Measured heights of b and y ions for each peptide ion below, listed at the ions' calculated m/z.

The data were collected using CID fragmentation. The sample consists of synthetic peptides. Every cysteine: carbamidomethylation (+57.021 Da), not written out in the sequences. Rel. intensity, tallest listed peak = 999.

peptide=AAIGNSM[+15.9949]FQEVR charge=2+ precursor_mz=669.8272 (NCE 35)
256.166 35 b3
274.187 119 y2
313.187 31 b4
403.230 189 y3
413.200 3 y6^2+
427.230 39 b5
456.716 18 y7^2+
513.737 54 y8^2+
514.262 54 b6
531.289 150 y4
542.248 149 y9^2+
598.790 999 y10^2+
634.309 51 y11^2+
661.297 397 b7
678.357 176 y5
808.366 34 b8
825.392 146 y6
912.424 254 y7
936.424 91 b9
1026.467 177 y8
1065.467 104 b10
1083.489 427 y9
1164.535 152 b11
1196.573 19 y10

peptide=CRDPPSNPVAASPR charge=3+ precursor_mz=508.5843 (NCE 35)
159.073 5 b2^2+
175.119 15 y1
215.624 6 y4^2+
216.587 1 b3^2+
251.143 13 y5^2+
265.113 4 b4^2+
272.172 40 y2
313.639 15 b5^2+
317.139 7 b2
349.203 590 y7^2+
357.155 34 b6^2+
359.204 146 y3
406.225 112 y8^2+
414.177 202 b7^2+
430.241 830 y4
432.166 73 b3
449.741 1 y9^2+
462.703 410 b8^2+
498.267 336 y10^2+
501.278 999 y5
512.237 35 b9^2+
529.219 16 b4
546.793 17 y11^2+
547.756 541 b10^2+
583.275 214 b11^2+
600.346 104 y6
604.307 19 y12^2+
626.271 5 b5
626.791 54 b12^2+
675.317 46 b13^2+
682.357 4 y13^2+
697.399 293 y7
713.304 64 b6
811.442 40 y8
827.346 380 b7
898.474 6 y9
995.527 1 y10
1023.468 3 b9

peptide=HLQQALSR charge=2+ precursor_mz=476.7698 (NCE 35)
175.119 53 y1
251.150 487 b2
254.137 7 b4^2+
262.151 41 y2
346.198 26 b6^2+
351.698 8 y6^2+
375.235 66 y3
379.209 31 b3
389.714 11 b7^2+
408.240 60 y7^2+
446.272 129 y4
507.267 42 b4
574.331 234 y5
578.305 30 b5
691.389 99 b6
702.389 999 y6
778.421 40 b7
815.473 429 y7

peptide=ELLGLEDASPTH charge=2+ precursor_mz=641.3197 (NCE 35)
243.134 108 b2
257.124 30 y2
314.140 1 y6^2+
354.177 403 y3
356.218 57 b3
378.662 3 y7^2+
413.239 109 b4
435.204 15 y8^2+
441.209 489 y4
463.714 32 y9^2+
512.246 162 y5
520.256 647 y10^2+
526.324 183 b5
576.798 15 y11^2+
627.273 514 y6
655.366 59 b6
756.316 999 y7
770.393 62 b7
841.430 205 b8
869.400 173 y8
926.421 671 y9
928.462 242 b9
1025.515 3 b10
1039.505 235 y10
1126.563 17 b11